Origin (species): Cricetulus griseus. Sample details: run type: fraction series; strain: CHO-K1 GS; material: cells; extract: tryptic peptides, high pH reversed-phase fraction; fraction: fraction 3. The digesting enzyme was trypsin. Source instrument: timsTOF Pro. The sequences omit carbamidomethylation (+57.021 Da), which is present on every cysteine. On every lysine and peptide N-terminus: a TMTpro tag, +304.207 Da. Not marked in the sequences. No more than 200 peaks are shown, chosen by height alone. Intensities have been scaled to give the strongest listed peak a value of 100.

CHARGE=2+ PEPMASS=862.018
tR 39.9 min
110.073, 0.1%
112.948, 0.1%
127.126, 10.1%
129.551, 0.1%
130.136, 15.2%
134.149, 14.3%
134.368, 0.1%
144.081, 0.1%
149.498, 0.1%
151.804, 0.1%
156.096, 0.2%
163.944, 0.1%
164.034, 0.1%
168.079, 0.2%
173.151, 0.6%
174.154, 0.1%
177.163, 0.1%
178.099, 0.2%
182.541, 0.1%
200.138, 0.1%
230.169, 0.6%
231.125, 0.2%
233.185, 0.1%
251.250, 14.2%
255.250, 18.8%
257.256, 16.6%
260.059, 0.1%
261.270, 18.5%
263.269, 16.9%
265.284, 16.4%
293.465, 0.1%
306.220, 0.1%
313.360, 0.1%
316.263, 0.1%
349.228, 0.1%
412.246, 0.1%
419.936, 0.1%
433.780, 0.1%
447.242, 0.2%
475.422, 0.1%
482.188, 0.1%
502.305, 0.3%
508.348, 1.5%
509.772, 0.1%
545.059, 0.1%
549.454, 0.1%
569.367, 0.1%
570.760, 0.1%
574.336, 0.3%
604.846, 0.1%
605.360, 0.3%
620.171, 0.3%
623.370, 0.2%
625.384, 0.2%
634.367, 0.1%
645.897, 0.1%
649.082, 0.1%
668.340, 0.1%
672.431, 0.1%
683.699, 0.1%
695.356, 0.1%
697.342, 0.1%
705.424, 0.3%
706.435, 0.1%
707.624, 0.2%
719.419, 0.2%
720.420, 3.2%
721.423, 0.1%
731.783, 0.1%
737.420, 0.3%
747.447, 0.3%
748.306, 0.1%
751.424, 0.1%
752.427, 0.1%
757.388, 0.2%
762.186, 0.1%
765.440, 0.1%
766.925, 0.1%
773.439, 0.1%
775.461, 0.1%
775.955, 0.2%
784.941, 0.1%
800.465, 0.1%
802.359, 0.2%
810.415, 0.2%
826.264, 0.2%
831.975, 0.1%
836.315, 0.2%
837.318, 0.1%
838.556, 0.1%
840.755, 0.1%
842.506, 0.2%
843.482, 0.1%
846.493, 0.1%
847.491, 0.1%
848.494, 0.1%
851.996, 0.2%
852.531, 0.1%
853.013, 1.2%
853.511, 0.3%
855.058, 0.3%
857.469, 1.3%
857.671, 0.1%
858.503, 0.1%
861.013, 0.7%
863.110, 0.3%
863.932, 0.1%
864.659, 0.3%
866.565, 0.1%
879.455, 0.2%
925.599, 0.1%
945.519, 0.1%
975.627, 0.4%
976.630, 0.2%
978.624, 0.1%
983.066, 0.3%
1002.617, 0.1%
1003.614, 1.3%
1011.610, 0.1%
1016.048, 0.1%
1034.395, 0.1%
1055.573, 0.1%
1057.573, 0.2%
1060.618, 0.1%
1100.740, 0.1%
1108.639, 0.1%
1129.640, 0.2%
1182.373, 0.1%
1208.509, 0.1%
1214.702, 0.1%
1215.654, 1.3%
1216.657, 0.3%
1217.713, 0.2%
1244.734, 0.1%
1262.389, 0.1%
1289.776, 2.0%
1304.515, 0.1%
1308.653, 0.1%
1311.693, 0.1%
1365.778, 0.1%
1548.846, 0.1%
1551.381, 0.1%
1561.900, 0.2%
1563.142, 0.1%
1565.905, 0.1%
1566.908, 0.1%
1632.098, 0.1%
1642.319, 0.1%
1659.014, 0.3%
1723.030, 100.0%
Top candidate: EKHPDGK
Estimated confidence: fairly high
Theoretical neutral mass: 1722.0246 Da
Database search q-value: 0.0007
Observed mass: 1722.021 Da
Order taken from the database: G6-K7
Annotation:
  110.073 H immonium
  127.126 reporter ion
  130.136 reporter ion
  134.149 reporter ion
  508.348 y(2)+
  605.360 y(3)-H2O+
  623.370 y(3)+
  720.420 y(4)+
  721.423 y(4)+ isotope
  838.556 a(2)+
  853.013 p-H2O++
  853.511 p-H2O++ isotope
  857.469 y(5)+
  866.565 b(2)+
  975.627 a(3)+
  976.630 a(3)+ isotope
  1003.614 b(3)+
  1289.776 y(6)+
  1723.030 p+